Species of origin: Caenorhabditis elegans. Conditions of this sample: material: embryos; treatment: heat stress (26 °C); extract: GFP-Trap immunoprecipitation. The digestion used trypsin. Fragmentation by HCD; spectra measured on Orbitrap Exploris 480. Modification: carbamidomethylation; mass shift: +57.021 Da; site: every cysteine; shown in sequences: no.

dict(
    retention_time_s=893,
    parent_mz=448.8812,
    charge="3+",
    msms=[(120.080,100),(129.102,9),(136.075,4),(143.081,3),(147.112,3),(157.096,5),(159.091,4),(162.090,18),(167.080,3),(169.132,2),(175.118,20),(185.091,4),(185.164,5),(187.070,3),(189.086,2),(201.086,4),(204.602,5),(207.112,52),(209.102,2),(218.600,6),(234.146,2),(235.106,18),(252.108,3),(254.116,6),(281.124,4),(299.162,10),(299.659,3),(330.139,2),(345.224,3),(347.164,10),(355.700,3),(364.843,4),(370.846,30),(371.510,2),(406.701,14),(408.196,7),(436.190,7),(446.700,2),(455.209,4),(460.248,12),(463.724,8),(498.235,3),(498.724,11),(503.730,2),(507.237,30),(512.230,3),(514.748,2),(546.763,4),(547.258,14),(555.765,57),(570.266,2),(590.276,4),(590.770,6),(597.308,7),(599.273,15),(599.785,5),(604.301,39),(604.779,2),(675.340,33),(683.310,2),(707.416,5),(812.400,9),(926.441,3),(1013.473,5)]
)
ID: FSPSNHAGSIGDR
Estimated probability: 0.99
Other candidates: n/a
PTMs: none; Share of listed intensity explained: 78%; Bond coverage: 10 of 12; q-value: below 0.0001; Protein match: GATA-type domain-containing protein (lin-66, O62020); Position in protein: 562-574; Organism: Caenorhabditis elegans; Stretches of unproven order: G8-S9, G11-D12
Labelled peaks: 120.080 imm F, 555.765 y11^2+, 207.112 a2, 604.301 y6, 675.340 y7, 370.846 y11^3+, 507.237 y10^2+, 175.118 y1, 235.106 b2, 599.273 y12^2+, 406.701 y8^2+, 547.258 y11-17^2+, 460.248 y4, 498.724 y10-17^2+, 347.164 y3, 812.400 y8, 463.724 y9^2+, 436.190 int. PSNH, 590.770 y12-17^2+, 1013.473 y10, 157.096 int. SP-28, 185.091 int. SP, 590.276 y12-18^2+, 546.763 y11-18^2+, 455.209 y9-17^2+, 167.080 int. SP-18, 498.235 y10-18^2+, 926.441 y9, 252.108 int. NH, 330.139 y3-17, 209.102 int. HA